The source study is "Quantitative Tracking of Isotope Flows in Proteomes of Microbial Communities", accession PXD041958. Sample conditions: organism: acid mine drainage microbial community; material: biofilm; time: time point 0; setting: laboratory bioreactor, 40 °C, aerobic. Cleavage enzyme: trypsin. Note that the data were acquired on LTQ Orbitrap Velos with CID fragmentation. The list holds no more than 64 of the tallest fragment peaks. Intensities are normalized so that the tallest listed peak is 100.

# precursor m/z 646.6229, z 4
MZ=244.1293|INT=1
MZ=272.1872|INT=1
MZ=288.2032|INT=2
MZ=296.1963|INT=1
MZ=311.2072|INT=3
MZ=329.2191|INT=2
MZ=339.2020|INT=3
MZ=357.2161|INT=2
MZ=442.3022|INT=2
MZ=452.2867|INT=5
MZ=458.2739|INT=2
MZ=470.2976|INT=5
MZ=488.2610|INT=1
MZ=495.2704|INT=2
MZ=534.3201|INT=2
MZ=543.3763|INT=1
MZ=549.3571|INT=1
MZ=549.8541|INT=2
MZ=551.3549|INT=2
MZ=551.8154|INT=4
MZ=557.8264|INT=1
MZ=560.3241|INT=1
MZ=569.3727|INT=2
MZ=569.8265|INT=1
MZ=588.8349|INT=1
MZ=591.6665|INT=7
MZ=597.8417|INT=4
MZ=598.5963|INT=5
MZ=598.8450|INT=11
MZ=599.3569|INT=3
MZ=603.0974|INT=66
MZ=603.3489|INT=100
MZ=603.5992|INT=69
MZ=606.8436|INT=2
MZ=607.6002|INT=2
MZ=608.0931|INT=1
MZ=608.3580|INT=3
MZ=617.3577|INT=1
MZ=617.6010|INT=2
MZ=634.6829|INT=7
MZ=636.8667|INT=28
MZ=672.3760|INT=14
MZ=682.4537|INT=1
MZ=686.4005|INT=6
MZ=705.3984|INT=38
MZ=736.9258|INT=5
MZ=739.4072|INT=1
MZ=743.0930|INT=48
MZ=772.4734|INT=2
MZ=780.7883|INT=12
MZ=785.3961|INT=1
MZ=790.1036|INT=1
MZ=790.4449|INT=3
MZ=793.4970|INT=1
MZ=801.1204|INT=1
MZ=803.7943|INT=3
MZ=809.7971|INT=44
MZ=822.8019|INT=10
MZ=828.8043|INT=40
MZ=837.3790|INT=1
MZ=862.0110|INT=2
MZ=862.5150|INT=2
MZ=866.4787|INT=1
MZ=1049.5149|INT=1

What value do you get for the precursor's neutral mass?
With 1.00728 as the proton mass, (m/z − 1.00728) × 4 = 2582.462 Da.

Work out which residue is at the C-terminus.
Residue: arginine (R).

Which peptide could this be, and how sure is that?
{"VGSLLVLQ[Deamidated]GDKTVGIITETDLVRR": "fairly high, 90%"}

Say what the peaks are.
244.1293 [b3] | 272.1872 [y4++] | 329.2191 [a4] | 339.2020 [b4-H2O] | 357.2161 [b4] | 442.3022 [a5] | 452.2867 [b5-H2O] | 470.2976 [b5] | 495.2704 [y8++] | 534.3201 [y14+++] | 543.3763 [y4] | 551.3549 [b6-H2O] | 551.8154 [y9++] | 569.3727 [b6] | 591.6665 [y16+++] | 597.8417 [b12-H2O++] | 599.3569 [y10-H2O++] | 606.8436 [b12++] | 607.6002 [y22++++] | 608.3580 [y10++] | 634.6829 [y17+++] | 636.8667 [y11++] | 672.3760 [y18+++] | 682.4537 [b7] | 686.4005 [y12++] | 705.3984 [y19+++] | 736.9258 [y13++] | 743.0930 [y20+++] | 780.7883 [y21+++] | 803.7943 [b23+++] | 809.7971 [y22+++] | 828.8043 [y23+++]